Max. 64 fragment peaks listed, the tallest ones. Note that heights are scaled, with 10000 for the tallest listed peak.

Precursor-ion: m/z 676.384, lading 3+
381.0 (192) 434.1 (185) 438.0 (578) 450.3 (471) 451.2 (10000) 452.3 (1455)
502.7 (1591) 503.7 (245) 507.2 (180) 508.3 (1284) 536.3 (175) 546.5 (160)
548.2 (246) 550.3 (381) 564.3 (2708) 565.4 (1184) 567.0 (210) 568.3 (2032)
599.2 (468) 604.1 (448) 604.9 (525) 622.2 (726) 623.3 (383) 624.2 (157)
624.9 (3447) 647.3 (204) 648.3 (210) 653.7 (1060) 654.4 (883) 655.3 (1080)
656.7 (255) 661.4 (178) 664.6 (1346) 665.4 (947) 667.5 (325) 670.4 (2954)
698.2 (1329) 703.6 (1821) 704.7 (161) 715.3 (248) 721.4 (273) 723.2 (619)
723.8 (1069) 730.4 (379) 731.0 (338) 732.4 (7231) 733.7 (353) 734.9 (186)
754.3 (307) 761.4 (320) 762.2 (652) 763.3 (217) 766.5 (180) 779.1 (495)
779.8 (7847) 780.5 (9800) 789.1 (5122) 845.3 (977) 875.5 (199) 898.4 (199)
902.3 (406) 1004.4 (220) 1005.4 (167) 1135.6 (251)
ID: (+304.21)-TPETAAEMINTIK(+304.21) (99%)
Bonds covered: 6 of 12
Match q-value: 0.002
Taxon: Saccharomyces cerevisiae
Observed mass: 2026.130 Da
Stretches of unproven order: T1-E3, T4-E7, N10-T11
Peak assignments: 451.2 = y_1, 779.8 = b_12-H2O^2 or y_4, 732.4 = b_11^2, 789.1 = b_12^2, 624.9 = b_9^2, 670.4 = p-H2O^3, 564.3 = y_2, 568.3 = b_8^2, 502.7 = b_7^2, 452.3 = y_1+i, 698.2 = y_10^2, 565.4 = y_2+i, 723.8 = b_11-H2O^2 or b_11-NH3^2, 761.4 = y_4-H2O, 715.3 = b_4-H2O, 1004.4 = b_7, 647.3 = y_3-H2O, 1005.4 = b_7+i

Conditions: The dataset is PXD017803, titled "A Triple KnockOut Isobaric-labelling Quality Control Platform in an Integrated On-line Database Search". Organism: Saccharomyces cerevisiae. Proteins were proteolysed with trypsin. MS/MS fragmentation: CID. MS2 resolution: low (0.5 m/z tolerance).